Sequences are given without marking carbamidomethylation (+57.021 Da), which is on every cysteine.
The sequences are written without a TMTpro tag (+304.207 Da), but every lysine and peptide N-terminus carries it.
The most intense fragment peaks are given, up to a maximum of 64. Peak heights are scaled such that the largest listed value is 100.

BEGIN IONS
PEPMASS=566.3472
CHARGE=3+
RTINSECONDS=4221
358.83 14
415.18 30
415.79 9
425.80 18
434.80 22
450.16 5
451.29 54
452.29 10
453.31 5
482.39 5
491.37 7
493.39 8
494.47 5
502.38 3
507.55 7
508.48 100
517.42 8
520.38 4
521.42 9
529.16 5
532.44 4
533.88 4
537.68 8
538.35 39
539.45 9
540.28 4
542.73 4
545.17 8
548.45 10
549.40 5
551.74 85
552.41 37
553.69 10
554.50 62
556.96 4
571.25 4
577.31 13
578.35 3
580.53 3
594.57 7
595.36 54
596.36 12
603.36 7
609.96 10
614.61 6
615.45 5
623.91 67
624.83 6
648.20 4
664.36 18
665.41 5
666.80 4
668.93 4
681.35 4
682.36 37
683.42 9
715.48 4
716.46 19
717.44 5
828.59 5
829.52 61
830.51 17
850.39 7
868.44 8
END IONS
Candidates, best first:
- GQILLWSGSK [99%]
Precursor error: +1.7 ppm; Explained intensity: 70%; Order not shown by the fragments: G1-I3
Peak labels:
y1: 451.29
y2: 538.35
y3: 595.36
y4: 682.36
y5: 868.44
y5²⁺: 434.80
y6²⁺: 491.37
b3: 603.36
b4: 716.46
b4²⁺: 358.83
b5: 829.52
b5²⁺: 415.18
b6²⁺: 508.48
b7²⁺: 551.74
b9²⁺: 623.91
y3-H2O: 577.31
y4-H2O: 664.36
y5-H2O²⁺: 425.80
y1 iso1: 452.29
y2 iso1: 539.45
y3 iso1: 596.36
y4 iso1: 683.42
b4 iso1: 717.44
b5 iso1: 830.51

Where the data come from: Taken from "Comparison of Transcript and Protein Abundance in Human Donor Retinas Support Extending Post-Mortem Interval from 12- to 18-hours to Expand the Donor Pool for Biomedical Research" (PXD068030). Sample origin: Homo sapiens. Recorded for this sample: material: retina (macular punch inferior to fovea); mixed in multiplex: post-mortem interval 12 h and 18 h, 7 donors; fraction: high pH fraction 35% acetonitrile. The protease used was trypsin. The instrument in this experiment was Orbitrap Eclipse; ions were fragmented by CID. Expect fragment mass errors of up to 0.5 m/z.